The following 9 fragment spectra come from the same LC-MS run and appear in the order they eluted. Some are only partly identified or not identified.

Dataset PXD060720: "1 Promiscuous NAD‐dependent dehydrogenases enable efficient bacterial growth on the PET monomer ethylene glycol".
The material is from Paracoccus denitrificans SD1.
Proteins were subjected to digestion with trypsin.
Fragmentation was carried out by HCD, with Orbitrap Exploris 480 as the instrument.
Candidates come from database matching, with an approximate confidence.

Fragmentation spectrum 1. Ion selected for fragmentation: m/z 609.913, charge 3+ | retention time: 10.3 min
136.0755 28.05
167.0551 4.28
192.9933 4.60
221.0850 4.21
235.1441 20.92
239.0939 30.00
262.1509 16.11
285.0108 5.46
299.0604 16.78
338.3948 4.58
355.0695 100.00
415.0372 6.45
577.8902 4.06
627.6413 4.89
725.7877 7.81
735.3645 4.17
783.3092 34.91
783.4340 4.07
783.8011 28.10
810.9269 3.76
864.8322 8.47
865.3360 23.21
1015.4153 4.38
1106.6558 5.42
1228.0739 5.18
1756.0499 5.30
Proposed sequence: VYDQGRDDEEDEDSR (0.90)
Molecular formula: C71H106N22O35; Source protein: DNA topoisomerase 1 (topA, A1AZS7); Species: Paracoccus denitrificans
Identified fragments: 783.8011 [b13++] | 136.0755 [imm Y] | 235.1441 [a2] | 262.1509 [y2] | 864.8322 [y14++] | 725.7877 [y12++]

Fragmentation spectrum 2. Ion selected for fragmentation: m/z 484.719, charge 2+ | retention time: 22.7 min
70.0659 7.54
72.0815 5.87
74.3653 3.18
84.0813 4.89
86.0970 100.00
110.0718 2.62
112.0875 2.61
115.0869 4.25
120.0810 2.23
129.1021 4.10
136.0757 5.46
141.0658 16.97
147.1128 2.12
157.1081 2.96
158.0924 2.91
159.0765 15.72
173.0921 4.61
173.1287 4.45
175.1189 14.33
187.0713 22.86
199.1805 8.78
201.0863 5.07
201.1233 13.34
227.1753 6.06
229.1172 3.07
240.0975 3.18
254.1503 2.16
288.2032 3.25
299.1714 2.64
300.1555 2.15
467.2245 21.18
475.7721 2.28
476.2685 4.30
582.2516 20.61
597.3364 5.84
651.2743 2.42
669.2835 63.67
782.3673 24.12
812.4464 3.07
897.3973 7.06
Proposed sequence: ADLSDYER (0.99)
Molecular formula: C40H61N11O17; Source protein: ParB-like partition protein (Pden_5036, A1BC52); Species: Paracoccus denitrificans
Identified fragments: 86.0970 [imm L/I] | 669.2835 [y5] | 782.3673 [y6] | 187.0713 [b2] | 467.2245 [y3] | 582.2516 [y4] | 159.0765 [a2] | 175.1189 [y1] | 201.1233 [int. LS] | 897.3973 [y7] | 136.0757 [imm Y] | 173.1287 [int. LS-CO] | 229.1172 [int. DL] | 157.1081 [y1-H2O] | 158.0924 [y1-NH3] | 112.0875 [imm R-NH3] | 651.2743 [y5-H2O] | 300.1555 [b3]

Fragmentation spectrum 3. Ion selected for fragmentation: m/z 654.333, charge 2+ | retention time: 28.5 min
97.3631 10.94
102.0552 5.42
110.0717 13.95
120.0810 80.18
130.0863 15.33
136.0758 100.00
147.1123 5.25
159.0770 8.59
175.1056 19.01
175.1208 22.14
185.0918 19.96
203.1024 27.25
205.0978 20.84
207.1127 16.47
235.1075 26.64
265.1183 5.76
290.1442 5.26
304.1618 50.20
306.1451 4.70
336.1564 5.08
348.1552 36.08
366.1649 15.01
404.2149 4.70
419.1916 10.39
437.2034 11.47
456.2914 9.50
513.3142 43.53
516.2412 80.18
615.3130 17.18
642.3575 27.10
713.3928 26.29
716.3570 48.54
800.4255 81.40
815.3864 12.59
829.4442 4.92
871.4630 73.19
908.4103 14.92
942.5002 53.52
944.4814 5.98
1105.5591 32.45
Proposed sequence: TTYAASAEGPALR (0.99)
Molecular formula: C56H90N16O20; Source protein: Inositol monophosphatase (Pden_2688, A1B5I1); Species: Paracoccus denitrificans
Identified fragments: 136.0758 [imm Y] | 800.4255 [y8] | 871.4630 [y9] | 942.5002 [y10] | 513.3142 [y5] | 348.1552 [b3-H2O] | 1105.5591 [y11] | 203.1024 [b2] | 642.3575 [y6] | 235.1075 [int. YA] | 713.3928 [y7] | 175.1208 [y1] | 185.0918 [b2-H2O] | 175.1056 [a2] | 207.1127 [int. YA-CO] | 366.1649 [b3] | 437.2034 [b4] | 419.1916 [b4-H2O] | 456.2914 [y4] | 159.0770 [int. AS] | 265.1183 [int. TY] | 102.0552 [imm E] | 336.1564 [int. TYA] | 306.1451 [int. YAA]

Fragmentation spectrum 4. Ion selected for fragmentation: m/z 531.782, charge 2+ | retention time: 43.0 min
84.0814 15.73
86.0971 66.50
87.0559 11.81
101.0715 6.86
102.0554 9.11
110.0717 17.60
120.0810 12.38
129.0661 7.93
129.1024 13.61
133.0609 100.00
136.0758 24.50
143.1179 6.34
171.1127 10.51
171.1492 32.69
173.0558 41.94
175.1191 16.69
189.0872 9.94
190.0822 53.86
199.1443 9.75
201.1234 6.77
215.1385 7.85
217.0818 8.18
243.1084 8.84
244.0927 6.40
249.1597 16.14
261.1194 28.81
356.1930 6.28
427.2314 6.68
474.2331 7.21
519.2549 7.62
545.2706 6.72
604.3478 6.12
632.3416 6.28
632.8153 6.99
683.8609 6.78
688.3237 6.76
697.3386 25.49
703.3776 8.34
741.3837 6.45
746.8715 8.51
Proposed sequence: SEELAMIAAK (0.60)
Identified fragments: 86.0971 [imm L/I] | 84.0814 [imm K-NH3] | 129.1024 [y1-H2O] | 189.0872 [a2] | 102.0554 [imm E] | 217.0818 [b2] | 201.1234 [y2-NH3] | 604.3478 [y6]

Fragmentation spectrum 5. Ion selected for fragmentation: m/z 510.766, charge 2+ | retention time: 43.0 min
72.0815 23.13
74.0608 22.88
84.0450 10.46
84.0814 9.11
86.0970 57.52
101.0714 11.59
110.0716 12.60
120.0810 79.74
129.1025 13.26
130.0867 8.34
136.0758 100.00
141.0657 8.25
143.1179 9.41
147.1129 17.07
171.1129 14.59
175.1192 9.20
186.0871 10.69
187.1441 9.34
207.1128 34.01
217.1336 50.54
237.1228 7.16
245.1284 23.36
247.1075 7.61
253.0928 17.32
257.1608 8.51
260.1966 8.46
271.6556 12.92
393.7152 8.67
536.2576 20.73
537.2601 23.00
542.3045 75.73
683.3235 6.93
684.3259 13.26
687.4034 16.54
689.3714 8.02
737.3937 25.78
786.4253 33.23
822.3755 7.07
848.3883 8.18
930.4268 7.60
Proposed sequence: AYPFPGNVR (0.98)
Molecular formula: C48H69N13O12; Source protein: DNA-binding transcriptional regulator NtrC (Pden_4129, A1B9J9); Species: Paracoccus denitrificans
Identified fragments: 136.0758 [imm Y] | 120.0810 [imm F] | 542.3045 [y5] | 217.1336 [int. PF-CO] | 207.1128 [a2] | 786.4253 [y7] | 245.1284 [int. PF] | 72.0815 [imm V] | 271.6556 [y5++] | 175.1192 [y1] | 393.7152 [y7++] | 257.1608 [y2-NH3] | 689.3714 [y6]

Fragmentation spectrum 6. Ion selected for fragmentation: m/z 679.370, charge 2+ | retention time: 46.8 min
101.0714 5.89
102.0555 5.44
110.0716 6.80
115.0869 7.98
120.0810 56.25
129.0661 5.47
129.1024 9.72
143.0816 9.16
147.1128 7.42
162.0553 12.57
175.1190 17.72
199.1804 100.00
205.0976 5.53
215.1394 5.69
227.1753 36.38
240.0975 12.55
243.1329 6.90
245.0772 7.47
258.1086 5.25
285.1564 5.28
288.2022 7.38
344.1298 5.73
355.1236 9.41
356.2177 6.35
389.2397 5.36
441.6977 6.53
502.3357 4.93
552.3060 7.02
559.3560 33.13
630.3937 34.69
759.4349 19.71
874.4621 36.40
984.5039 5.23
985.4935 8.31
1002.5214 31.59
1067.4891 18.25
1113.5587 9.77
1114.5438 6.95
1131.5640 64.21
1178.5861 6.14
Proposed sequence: LIEQDEAGTILR (0.99)
Molecular formula: C58H100N16O21; Source protein: Adenylyl cyclase class-3/4/guanylyl cyclase (Pden_3473, A1B7Q0); Species: Paracoccus denitrificans
Identified fragments: 199.1804 [a2] | 1131.5640 [y10] | 874.4621 [y8] | 227.1753 [b2] | 630.3937 [y6] | 559.3560 [y5] | 1002.5214 [y9] | 759.4349 [y7] | 175.1190 [y1] | 240.0975 [int. EQ-H2O] | 1113.5587 [y10-H2O] | 985.4935 [y9-NH3] | 245.0772 [int. DE] | 288.2022 [y2] | 1114.5438 [y10-NH3] | 243.1329 [int. IE] | 356.2177 [b3] | 101.0714 [imm Q] | 215.1394 [int. TI] | 129.0661 [int. AG] | 102.0555 [imm E] | 258.1086 [int. EQ] | 984.5039 [y9-H2O] | 502.3357 [y4]

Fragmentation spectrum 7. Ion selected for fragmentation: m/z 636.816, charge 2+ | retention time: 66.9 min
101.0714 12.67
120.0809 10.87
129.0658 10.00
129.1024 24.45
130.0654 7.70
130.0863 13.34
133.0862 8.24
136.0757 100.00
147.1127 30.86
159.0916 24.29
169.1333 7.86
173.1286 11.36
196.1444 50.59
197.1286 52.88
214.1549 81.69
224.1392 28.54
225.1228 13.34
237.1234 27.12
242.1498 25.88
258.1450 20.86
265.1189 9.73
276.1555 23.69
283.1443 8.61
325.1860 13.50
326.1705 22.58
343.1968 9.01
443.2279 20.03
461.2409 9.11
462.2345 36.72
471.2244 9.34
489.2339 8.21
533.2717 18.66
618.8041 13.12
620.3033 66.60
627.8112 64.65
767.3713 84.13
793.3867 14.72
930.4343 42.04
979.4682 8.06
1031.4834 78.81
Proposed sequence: QLTYFSAWEK (0.99)
Molecular formula: C61H85N13O17; Source protein: Acyl-CoA dehydrogenase (Pden_2840, A1B5Y0); Species: Paracoccus denitrificans
Identified fragments: 136.0757 [imm Y] | 767.3713 [y6] | 214.1549 [a2] | 1031.4834 [y8] | 620.3033 [y5] | 627.8112 [precursor-H2O++] | 930.4343 [y7] | 462.2345 [y3] | 147.1127 [y1] | 224.1392 [b2-H2O] | 237.1234 [int. TY-CO] | 242.1498 [b2] | 129.1024 [y1-H2O] | 159.0916 [imm W] | 276.1555 [y2] | 326.1705 [b3-NH3] | 258.1450 [y2-H2O] | 533.2717 [y4] | 793.3867 [b7-H2O] | 325.1860 [b3-H2O] | 130.0863 [y1-NH3] | 225.1228 [b2-NH3] | 101.0714 [a1] | 120.0809 [imm F] | 265.1189 [int. TY] | 343.1968 [b3] | 489.2339 [b4-NH3] | 979.4682 [b8-H2O]

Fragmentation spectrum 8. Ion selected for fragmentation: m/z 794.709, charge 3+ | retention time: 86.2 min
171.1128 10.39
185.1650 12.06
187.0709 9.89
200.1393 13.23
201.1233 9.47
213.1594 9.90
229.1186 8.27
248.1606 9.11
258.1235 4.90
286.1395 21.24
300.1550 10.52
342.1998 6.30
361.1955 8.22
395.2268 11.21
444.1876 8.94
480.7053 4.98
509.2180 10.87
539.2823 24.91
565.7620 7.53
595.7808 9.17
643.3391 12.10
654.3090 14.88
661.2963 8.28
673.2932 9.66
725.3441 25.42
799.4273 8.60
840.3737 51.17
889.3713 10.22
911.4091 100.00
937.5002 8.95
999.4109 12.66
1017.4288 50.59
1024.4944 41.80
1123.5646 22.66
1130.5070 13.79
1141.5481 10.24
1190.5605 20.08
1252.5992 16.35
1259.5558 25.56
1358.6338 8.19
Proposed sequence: WAADTGATDAGIEVLADADGSFTK (0.98)
Molecular formula: C103H156N26O39; Source protein: Glutathione-dependent peroxiredoxin (Pden_2325, A1B4H2); Species: Paracoccus denitrificans
Identified fragments: 911.4091 [y9] | 840.3737 [y8] | 1017.4288 [b11] | 1024.4944 [y10] | 1259.5558 [b13] | 725.3441 [y7] | 539.2823 [y5] | 1123.5646 [y11] | 1252.5992 [y12] | 654.3090 [y6] | 1130.5070 [b12] | 999.4109 [b11-H2O] | 185.1650 [int. VL-CO] | 395.2268 [y3] | 300.1550 [int. GIE] | 171.1128 [int. GI] | 889.3713 [b9] | 213.1594 [int. VL] | 187.0709 [int. AD] | 673.2932 [b7] | 201.1233 [int. EV-CO] | 248.1606 [y2] | 444.1876 [b4] | 229.1186 [int. EV] | 1358.6338 [b14] | 342.1998 [int. IEV] | 258.1235 [b2]

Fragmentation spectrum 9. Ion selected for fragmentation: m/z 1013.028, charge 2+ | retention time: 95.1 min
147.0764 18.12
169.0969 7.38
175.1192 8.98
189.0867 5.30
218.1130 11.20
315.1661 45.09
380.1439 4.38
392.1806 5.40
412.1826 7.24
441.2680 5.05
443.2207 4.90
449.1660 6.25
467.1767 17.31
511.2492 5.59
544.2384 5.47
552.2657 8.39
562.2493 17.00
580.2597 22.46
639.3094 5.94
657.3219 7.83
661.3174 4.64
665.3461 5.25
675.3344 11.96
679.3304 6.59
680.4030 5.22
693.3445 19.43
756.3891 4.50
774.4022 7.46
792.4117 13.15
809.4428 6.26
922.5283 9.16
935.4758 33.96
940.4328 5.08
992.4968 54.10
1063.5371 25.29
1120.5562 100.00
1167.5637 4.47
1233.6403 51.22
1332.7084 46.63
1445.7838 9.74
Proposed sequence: STYDLIVIGAGPGGYVCAIR (0.90)
Source protein: Dihydrolipoyl dehydrogenase (Pden_0551, A1AZG9); Species: Paracoccus denitrificans
Identified fragments: 1120.5562 [y12] | 992.4968 [y10] | 1233.6403 [y13] | 1332.7084 [y14] | 935.4758 [y9] | 1063.5371 [y11] | 580.2597 [b5] | 693.3445 [b6] | 467.1767 [b4] | 562.2493 [b5-H2O] | 792.4117 [b7] | 675.3344 [b6-H2O] | 1445.7838 [y15] | 175.1192 [y1] | 552.2657 [y12-NH3++] | 774.4022 [b7-H2O] | 449.1660 [b4-H2O] | 392.1806 [int. YDL] | 189.0867 [b2] | 665.3461 [a6] | 441.2680 [int. DLIV] | 380.1439 [int. TYD]